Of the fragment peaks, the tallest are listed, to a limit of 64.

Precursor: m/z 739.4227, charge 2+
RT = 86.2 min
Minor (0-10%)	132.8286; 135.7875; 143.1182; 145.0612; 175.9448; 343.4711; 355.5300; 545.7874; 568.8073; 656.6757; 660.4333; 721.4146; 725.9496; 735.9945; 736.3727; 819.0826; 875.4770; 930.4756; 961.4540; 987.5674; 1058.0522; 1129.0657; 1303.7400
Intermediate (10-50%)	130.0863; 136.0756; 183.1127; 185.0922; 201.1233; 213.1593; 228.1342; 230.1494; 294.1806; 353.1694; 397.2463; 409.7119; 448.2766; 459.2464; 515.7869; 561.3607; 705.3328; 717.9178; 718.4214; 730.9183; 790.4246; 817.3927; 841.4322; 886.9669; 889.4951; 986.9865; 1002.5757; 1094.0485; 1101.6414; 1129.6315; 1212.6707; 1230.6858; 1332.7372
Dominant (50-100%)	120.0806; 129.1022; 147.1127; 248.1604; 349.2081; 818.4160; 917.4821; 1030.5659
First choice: no confident match
Neutral mass: 1476.831 Da

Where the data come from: The sample analysed here came from Trichoplusia ni. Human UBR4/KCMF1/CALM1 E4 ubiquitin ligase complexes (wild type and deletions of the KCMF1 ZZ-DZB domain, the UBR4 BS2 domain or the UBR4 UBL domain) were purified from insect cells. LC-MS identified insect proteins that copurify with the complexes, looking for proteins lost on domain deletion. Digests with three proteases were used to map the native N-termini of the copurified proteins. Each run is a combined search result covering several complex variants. Enzymatic digestion was performed using trypsin. Fragment spectra were generated by HCD and measured on Orbitrap Exploris 480.